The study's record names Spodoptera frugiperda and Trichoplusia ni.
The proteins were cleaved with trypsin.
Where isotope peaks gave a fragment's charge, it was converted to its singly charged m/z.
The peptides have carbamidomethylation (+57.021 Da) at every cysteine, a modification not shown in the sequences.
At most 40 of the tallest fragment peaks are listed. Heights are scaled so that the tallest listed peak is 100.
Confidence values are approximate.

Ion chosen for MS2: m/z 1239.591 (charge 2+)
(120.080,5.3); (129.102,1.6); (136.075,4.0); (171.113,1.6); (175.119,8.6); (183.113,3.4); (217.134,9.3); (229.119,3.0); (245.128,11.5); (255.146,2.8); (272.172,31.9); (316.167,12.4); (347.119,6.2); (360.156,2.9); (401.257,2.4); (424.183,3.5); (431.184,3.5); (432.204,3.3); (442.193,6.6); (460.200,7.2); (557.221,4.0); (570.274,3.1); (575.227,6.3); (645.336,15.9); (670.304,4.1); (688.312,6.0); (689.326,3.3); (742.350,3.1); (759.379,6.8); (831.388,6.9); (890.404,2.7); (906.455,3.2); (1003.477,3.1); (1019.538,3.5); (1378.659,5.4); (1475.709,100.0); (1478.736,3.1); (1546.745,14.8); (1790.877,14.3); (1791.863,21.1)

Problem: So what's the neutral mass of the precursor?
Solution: 2477.167 Da, where the mass equals 2 times (m/z − 1.00728).

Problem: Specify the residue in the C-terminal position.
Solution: Arginine (R)

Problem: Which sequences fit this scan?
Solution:
1. IGSSDLDPFAPGGGGMLFNPFEPR: 95%

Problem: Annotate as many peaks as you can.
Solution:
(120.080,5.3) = imm F; (129.102,1.6) = ?; (136.075,4.0) = ?; (171.113,1.6) = b2; (175.119,8.6) = y1; (183.113,3.4) = ?; (217.134,9.3) = int. PF-CO; (229.119,3.0) = int. DL; (245.128,11.5) = int. PF; (255.146,2.8) = y2-NH3; (272.172,31.9) = y2; (316.167,12.4) = int. PFA; (347.119,6.2) = int. GSSD; (360.156,2.9) = int. DPF; (401.257,2.4) = ?; (424.183,3.5) = ?; (431.184,3.5) = ?; (432.204,3.3) = ?; (442.193,6.6) = b5-H2O; (460.200,7.2) = b5; (557.221,4.0) = ?; (570.274,3.1) = ?; (575.227,6.3) = ?; (645.336,15.9) = y5; (670.304,4.1) = b7-H2O; (688.312,6.0) = b7; (689.326,3.3) = ?; (742.350,3.1) = y6-NH3; (759.379,6.8) = y6; (831.388,6.9) = ?; (890.404,2.7) = ?; (906.455,3.2) = y7; (1003.477,3.1) = b10; (1019.538,3.5) = y8; (1378.659,5.4) = y13; (1475.709,100.0) = y14; (1478.736,3.1) = ?; (1546.745,14.8) = y15; (1790.877,14.3) = y17; (1791.863,21.1) = ?

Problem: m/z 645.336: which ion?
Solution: The annotation at m/z 645.336 is y5, which stands for the last 5 residues (PFEPR), charge 1+.